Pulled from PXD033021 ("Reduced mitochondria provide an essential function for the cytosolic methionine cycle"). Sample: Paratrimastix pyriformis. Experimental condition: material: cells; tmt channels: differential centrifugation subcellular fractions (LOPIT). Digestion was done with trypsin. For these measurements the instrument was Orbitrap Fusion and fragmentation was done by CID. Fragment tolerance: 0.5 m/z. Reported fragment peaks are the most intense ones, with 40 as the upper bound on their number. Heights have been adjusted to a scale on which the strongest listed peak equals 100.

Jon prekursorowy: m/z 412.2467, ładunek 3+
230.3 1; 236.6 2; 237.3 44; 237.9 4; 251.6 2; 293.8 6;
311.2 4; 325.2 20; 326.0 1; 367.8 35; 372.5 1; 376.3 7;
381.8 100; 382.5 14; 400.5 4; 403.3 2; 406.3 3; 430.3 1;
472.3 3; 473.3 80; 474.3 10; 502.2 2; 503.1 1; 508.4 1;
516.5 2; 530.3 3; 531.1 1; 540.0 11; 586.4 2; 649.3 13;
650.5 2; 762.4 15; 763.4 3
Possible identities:
1) HGHLGFLPK(tmt)	high, 98%
Modifications: a TMT 6/10/11-plex tag on K9; Formula: C56[13C]4H92N15[15N]O12; Precursor mass error: -0.2 ppm; Matched intensity: 76%; Organism: Paratrimastix pyriformis; Stretches of unproven order: H1-G5
Fragment assignments:
381.8 → b7(2+)
473.3 → y2
237.3 → y2(2+)
325.2 → b6(2+)
762.4 → b7
649.3 → b6
474.3 → y2 isotope
376.3 → y1
293.8 → y3(2+)
406.3 → prec-H2O(3+)
763.4 → b7 isotope
502.2 → b5